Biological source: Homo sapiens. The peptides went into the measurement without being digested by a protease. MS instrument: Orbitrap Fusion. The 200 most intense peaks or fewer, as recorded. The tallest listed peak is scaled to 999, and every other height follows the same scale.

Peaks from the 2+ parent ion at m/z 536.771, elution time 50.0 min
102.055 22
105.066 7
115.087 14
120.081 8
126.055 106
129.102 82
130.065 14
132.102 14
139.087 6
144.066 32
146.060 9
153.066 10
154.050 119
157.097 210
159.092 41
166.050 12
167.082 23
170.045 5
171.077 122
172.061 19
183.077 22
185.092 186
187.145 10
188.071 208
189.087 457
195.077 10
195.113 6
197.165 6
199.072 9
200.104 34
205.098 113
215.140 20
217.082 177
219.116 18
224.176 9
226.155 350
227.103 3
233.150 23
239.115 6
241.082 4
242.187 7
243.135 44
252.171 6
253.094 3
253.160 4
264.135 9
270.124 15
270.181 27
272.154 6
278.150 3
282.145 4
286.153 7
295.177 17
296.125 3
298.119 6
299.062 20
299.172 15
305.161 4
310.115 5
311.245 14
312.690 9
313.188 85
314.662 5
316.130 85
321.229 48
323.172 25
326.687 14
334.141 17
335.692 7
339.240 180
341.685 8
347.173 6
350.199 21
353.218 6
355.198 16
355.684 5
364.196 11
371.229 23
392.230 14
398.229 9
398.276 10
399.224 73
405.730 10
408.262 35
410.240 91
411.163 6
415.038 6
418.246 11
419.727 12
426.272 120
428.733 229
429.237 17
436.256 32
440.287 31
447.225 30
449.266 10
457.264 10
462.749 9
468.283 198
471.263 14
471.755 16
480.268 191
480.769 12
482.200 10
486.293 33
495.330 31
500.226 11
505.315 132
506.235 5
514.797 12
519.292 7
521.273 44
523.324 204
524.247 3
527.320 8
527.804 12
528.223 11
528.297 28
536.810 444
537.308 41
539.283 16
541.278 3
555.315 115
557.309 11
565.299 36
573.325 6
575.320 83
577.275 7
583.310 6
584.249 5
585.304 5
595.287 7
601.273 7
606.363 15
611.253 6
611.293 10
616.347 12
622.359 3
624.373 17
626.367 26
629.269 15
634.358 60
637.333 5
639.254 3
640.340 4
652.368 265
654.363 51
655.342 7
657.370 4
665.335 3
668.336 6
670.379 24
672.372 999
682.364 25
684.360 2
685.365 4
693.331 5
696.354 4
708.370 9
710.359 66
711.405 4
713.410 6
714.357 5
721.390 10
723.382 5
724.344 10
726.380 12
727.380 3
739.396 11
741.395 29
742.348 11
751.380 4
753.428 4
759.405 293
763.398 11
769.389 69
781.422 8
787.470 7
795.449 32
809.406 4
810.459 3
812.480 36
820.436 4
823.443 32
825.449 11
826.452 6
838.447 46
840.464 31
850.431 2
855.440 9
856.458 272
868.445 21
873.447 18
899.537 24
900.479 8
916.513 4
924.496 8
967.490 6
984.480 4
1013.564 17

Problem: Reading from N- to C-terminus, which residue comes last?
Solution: Tryptophan [W].

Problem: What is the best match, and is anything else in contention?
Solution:
#1 SEPSPKIEW 99%

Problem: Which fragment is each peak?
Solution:
102.055	immonium E
159.092	immonium W
189.087	a2
199.072	b2-H2O
205.098	y1
217.082	b2
264.135	int. PSP-H2O
282.145	int. PSP
295.177	int. SPK-H2O
296.125	b3-H2O
313.188	int. SPK
316.130	y2-H2O
334.141	y2
339.240	int. PKI
353.218	int. KIE-H2O
371.229	int. KIE
410.240	int. PSPK
419.727	y7-H2O++
426.272	int. SPKI
428.733	y7++
429.237	y7++ M+1
447.225	y3
468.283	int. PKIE
523.324	int. PSPKI
557.309	y4-H2O
575.320	y4
652.368	int. PSPKIE
654.363	y5-H2O
655.342	y5-NH3
672.372	y5
711.405	a7
721.390	b7-H2O
739.396	b7
741.395	y6-H2O
759.405	y6
838.447	y7-H2O
850.431	b8-H2O
856.458	y7
868.445	b8
967.490	y8-H2O

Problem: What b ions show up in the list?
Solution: b2, b7 and b8.

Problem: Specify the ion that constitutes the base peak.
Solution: m/z 672.372: y5, the last 5 residues (PKIEW), charge 1+.

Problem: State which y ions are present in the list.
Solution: y1, y2, y3, y4, y5, y6 and y7.